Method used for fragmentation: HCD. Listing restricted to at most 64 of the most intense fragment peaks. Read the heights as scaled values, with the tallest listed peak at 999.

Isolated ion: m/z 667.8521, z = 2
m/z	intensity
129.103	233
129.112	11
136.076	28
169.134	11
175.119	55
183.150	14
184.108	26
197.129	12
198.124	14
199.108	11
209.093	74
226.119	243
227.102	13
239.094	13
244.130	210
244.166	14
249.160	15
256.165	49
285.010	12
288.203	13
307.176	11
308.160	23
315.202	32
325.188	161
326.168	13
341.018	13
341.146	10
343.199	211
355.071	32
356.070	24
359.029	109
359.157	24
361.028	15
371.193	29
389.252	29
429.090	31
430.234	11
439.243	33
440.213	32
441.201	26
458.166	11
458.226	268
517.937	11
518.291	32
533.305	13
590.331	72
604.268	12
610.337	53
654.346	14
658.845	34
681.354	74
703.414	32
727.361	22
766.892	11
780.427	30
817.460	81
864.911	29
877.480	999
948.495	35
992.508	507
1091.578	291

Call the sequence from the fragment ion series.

Precursor record: m/z 667.8521 | charge 2+ | neutral mass 1333.690 Da.

Reading the y ions from the C-terminus, with water plus a proton (19.018) as the start:
y1 175.119: +156.101 = R
y2 288.203: +113.084 = L/I
y3 389.252: +101.049 = T
y4 518.291: +129.039 = E
y5 681.354: +163.063 = Y
y6 780.427: +99.073 = V
y7 877.480: +97.053 = P
y8 992.508: +115.028 = D
y9 1091.578: +99.070 = V
Interval from the last y ion to the full peptide (MH+): 243.12 = a gap consistent with D + K, or G + W, or R + S

The b-ion series, read from the N-terminus, with a start of 1.007 (one proton):
b2 244.130: +243.123 = a gap consistent with D + K, or R + S
b3 343.199: +99.069 = V
b4 458.226: +115.027 = D
b6 654.346: +196.120 = a gap consistent with P + V

Sequence with mass gaps: [243.123 Da]VDPVYETLR. L = Leu or Ile.

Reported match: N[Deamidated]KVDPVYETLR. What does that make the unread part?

N[Deamidated]K accounts for the 243.123 gap (calc. 243.122).
Its calculated mass is 1333.688 Da, and the precursor gives 1333.690.

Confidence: 0.99
Peak annotations: 877.48 is y7, 992.51 is y8, 1091.58 is y9, 458.23 is b4, 226.12 is b2-H2O, 343.20 is b3, 244.13 is b2, 325.19 is b3-H2O, 681.35 is y5, 175.12 is y1, 610.34 is y10(2+), 658.85 is p-H2O(2+), 439.24 is y7(2+), 315.20 is a3, 518.29 is y4, 440.21 is b4-H2O, 780.43 is y6, 389.25 is y3, 136.08 is immonium Y, 441.20 is b4-NH3, 654.35 is b6, 227.10 is b2-NH3, 288.20 is y2, 326.17 is b3-NH3, 197.13 is int PV, 430.23 is y7-H2O(2+), 169.13 is int PV-CO, 129.11 is immonium R